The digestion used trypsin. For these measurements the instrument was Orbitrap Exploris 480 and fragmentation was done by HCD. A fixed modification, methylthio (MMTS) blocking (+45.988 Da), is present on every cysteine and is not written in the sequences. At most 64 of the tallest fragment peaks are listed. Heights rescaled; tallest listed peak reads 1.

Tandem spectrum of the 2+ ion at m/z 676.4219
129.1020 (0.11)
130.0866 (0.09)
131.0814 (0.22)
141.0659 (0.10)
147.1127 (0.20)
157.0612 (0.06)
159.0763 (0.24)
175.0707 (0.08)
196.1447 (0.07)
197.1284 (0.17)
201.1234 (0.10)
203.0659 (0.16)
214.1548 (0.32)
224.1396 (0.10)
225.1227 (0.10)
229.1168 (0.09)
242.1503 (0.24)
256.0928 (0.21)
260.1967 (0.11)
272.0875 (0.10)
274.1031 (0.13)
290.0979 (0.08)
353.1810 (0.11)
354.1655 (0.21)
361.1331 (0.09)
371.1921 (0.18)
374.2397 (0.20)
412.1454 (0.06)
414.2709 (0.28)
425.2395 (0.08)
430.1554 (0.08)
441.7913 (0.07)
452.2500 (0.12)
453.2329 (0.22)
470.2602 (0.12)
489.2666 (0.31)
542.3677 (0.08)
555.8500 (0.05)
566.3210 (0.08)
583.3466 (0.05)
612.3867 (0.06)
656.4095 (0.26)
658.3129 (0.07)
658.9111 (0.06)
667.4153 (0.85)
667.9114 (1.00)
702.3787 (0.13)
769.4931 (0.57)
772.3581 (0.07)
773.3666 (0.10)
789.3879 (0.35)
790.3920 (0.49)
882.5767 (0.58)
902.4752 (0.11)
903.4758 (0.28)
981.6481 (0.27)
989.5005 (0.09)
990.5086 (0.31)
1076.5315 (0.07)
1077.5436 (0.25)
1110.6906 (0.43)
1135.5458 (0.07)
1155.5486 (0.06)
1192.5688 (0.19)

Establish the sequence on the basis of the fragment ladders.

The precursor is at m/z 676.4219, its charge is 2+, and its neutral mass is 1350.829 Da.

y fragments, read from the C-terminus, starting with one water and one proton (19.018):
y1 147.1127: +128.0949 = K
y2 260.1967: +113.0840 = L/I
y4 414.2709: +154.0742 = a gap consistent with G + P
y5 542.3677: +128.0968 = K
y6 656.4095: +114.0418 = N
y7 769.4931: +113.0836 = L/I
y8 882.5767: +113.0836 = L/I
y9 981.6481: +99.0714 = V
y10 1110.6906: +129.0425 = E
Between the last y ion and the whole peptide (MH+): 241.15 = a gap consistent with L/I + Q

From the N-terminus, the b series, with one proton (1.007) as its origin:
b2 242.1503: +241.1430 = a gap consistent with L/I + Q
b3 371.1921: +129.0418 = E
b4 470.2602: +99.0681 = V
b5 583.3466: +113.0864 = L/I

Partial sequence: [241.1430 Da]EVLLNK[154.0742 Da]LK. Any L could be I.

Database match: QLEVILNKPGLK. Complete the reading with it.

241.1430: QL, 241.143 by calculation
154.0742: PG, 154.074 by calculation
Peptide mass: 1350.823 Da (calculated).

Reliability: 0.99
Matched peaks: y1 = 147.1127, y2 = 260.1967, y4 = 414.2709, y5 = 542.3677, y6 = 656.4095, y7 = 769.4931, y8 = 882.5767, y8++ = 441.7913, y9 = 981.6481, y10 = 1110.6906, y10++ = 555.8500, y11++ = 612.3867, b2 = 242.1503, b3 = 371.1921, b4 = 470.2602, b5 = 583.3466, y1-H2O = 129.1020, y1-NH3 = 130.0866, b2-H2O = 224.1396, b2-NH3 = 225.1227, b3-H2O = 353.1810, b3-NH3 = 354.1655, b4-H2O = 452.2500, b4-NH3 = 453.2329, b5-NH3 = 566.3210, a2 = 214.1548, p-H2O++ = 667.4153, p-NH3++ = 667.9114, internal EV-CO = 201.1234, internal EV = 229.1168